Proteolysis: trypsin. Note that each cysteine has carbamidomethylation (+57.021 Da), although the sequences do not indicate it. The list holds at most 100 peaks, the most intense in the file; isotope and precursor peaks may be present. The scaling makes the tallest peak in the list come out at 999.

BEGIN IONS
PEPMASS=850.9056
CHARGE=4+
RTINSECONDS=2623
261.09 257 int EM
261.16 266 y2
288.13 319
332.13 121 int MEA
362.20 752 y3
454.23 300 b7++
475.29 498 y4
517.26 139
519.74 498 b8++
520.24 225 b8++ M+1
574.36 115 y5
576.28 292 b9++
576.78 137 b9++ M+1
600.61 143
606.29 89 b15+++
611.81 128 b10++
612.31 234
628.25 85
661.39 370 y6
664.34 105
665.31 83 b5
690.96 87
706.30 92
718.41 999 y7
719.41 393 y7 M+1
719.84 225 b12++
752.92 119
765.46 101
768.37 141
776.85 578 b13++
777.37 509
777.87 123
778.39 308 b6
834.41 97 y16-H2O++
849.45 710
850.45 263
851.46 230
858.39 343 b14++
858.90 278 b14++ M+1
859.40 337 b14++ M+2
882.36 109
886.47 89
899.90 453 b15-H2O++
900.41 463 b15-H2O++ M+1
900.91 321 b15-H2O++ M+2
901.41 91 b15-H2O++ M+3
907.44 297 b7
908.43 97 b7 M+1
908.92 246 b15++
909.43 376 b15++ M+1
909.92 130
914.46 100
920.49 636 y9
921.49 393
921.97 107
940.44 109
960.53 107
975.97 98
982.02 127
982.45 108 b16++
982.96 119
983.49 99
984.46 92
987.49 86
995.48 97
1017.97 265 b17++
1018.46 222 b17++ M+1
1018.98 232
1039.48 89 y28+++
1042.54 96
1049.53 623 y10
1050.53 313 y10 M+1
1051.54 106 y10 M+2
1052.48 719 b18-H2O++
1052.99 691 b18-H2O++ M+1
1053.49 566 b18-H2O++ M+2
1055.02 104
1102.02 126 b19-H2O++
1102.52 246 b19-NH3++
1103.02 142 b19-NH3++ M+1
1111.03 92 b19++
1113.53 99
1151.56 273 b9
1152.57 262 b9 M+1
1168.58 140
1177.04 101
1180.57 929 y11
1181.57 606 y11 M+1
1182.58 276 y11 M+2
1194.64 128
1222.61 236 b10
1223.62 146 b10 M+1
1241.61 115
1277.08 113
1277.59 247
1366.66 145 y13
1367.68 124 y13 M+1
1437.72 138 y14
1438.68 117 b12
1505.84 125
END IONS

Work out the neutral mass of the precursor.
Mass (neutral) 3399.593 Da, computed as (m/z − 1.00728) × 4.

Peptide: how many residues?
It contains 30 residues.

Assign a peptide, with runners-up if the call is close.
RQNEHLEMIASENYTFASVMEAMGSVLTNK - 0.99

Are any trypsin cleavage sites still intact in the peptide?
1 skipped, after R1.

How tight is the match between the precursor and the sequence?
Theoretical m/z 850.9047; mass error +1.0 ppm.

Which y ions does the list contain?
y2, y3, y4, y5, y6, y7, y9, y10, y11, y13, y14 and y28.

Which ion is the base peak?
The m/z 718.41 peak is y7, meaning the last 7 residues (GSVLTNK), charge 1+.